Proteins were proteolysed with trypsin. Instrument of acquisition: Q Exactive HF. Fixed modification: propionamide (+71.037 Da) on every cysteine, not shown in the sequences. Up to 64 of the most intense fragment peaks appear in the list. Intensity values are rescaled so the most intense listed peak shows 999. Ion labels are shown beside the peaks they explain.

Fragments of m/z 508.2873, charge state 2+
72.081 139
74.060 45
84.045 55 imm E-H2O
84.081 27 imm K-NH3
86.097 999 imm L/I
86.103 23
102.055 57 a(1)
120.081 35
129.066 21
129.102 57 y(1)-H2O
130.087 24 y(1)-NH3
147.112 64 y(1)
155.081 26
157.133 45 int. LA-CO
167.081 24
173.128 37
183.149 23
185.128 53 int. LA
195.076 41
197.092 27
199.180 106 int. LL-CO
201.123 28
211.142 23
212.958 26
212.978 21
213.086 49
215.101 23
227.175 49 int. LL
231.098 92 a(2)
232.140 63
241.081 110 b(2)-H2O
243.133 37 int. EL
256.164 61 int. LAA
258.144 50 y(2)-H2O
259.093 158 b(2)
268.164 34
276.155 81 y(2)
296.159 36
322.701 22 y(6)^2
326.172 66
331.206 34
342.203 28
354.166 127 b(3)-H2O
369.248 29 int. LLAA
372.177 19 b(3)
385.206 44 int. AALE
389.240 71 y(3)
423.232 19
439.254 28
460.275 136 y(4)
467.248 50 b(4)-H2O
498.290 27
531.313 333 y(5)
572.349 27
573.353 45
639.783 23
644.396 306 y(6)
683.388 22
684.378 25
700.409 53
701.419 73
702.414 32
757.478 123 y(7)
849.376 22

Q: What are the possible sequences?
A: EELLAALEK
P(correct): 0.99

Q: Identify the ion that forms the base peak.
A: m/z 86.097 = imm L/I; the immonium ion of leucine or isoleucine.

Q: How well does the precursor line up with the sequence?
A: Error in ppm: +0.3 (calculated m/z 508.2871).